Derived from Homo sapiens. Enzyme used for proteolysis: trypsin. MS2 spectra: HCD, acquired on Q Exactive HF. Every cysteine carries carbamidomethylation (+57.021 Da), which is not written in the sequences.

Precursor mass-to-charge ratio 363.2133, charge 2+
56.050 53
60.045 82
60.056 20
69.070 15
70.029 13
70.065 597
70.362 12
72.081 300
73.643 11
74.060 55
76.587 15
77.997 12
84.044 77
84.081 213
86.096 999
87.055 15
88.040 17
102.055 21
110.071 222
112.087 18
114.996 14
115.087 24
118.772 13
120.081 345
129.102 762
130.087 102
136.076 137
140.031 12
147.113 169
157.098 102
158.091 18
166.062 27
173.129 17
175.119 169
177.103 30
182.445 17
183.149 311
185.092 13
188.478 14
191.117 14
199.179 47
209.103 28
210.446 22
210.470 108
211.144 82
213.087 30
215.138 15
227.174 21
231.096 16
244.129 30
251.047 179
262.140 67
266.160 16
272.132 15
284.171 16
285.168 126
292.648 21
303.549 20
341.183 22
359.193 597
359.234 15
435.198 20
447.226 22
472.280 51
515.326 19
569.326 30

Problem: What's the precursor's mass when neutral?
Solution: From (m/z − 1.00728) × 2 we get 724.412 Da.

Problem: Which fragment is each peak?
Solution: 147.113 is y1, 262.140 is y2, 359.193 is y3, 472.280 is y4, 569.326 is y5, 285.168 is y5^2+, 157.098 is b2, 130.087 is y1-17, 244.129 is y2-18, 341.183 is y3-18, 129.102 is a2, 183.149 is internal-PI-28, 185.092 is internal-PN[Deamidated]-28, 211.144 is internal-PI, 213.087 is internal-PN[Deamidated], 70.065 is immonium P, 72.081 is immonium V, 84.081 is immonium K-17, 86.096 is immonium L/I

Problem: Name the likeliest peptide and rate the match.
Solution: GVPIPN[Deamidated]K
Conf.: very high, 99%

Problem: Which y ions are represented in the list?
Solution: y1, y2, y3, y4 and y5.

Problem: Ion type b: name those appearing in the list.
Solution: b2.

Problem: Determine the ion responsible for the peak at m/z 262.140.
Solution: m/z 262.140 is y2: the last 2 residues (NK), charge 1+.

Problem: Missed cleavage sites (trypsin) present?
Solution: The peptide contains none.